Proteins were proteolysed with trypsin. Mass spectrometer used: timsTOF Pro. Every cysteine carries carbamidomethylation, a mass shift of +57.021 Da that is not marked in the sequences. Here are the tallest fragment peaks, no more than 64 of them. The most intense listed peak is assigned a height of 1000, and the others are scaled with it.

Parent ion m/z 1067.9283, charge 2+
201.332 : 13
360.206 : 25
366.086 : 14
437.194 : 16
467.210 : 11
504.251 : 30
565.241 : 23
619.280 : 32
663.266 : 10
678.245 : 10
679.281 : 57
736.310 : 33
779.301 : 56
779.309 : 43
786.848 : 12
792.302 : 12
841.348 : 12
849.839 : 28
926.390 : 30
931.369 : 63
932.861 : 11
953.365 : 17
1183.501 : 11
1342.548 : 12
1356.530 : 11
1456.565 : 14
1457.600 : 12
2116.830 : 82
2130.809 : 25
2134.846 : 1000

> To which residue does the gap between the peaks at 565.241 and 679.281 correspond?
Difference 114.040, in line with asparagine (N) (residue mass 114.043).

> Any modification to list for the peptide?
No modification to report.

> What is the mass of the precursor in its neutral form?
The calculation (m/z − 1.00728) × 2 returns 2133.842 Da.

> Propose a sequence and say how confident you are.
CLYQNGGCQQFCDGSGQR - almost certain, 99%

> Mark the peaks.
360.206: y3 | 437.194: b3 | 504.251: y5 | 565.241: b4 | 619.280: y6 | 663.266: y11-NH3^2 | 679.281: b5 | 736.310: b6 | 779.309: y7 | 849.839: y15^2 | 926.390: y8 | 931.369: y16^2 | 953.365: b8 | 1342.548: y11 | 1356.530: b11 | 1456.565: y13 | 2134.846: prec

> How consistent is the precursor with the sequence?
The deviation from the calculated m/z of 1067.9280 is +0.3 ppm.

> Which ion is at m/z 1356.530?
That's b11 at m/z 1356.530, in other words the first 11 residues (CLYQNGGCQQF), charge 1+.

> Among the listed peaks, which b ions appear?
b3, b4, b5, b6, b8 and b11.

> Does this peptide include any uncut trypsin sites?
Count: 0.